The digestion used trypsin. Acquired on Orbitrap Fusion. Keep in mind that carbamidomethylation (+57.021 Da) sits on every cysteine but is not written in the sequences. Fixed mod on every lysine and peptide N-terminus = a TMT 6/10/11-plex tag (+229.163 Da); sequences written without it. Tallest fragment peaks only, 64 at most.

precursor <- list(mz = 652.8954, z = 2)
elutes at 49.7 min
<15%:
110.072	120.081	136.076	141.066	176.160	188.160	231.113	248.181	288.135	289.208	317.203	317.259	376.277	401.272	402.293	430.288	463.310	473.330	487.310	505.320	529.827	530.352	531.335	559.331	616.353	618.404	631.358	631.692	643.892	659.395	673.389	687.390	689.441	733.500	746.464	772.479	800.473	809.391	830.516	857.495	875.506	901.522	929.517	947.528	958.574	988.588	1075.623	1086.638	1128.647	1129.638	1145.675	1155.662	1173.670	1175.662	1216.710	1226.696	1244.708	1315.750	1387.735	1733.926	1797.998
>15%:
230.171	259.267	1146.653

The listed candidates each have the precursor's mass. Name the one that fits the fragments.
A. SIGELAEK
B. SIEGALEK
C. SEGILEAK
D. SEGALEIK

B, i.e. SIEGALEK. Matched ions (b and y): 11 for A, 14 for B, 6 for C and 6 for D.

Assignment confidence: 99%
Labelled peaks:
ion	m/z
whole tag	230.171
a(1)	289.208
b(1)	317.203
y(1)	376.277
a(2)	402.293
b(2)	430.288
y(2)-H2O	487.310
y(2)	505.320
a(3)	531.335
b(3)	559.331
b(4)	616.353
y(3)	618.404
prec-H2O(2+)	643.892
a(5)	659.395
b(5)	687.390
y(4)	689.441
y(5)	746.464
a(6)	772.479
b(6)	800.473
y(6)-H2O	857.495
y(6)	875.506
a(7)	901.522
b(7)	929.517
y(7)	988.588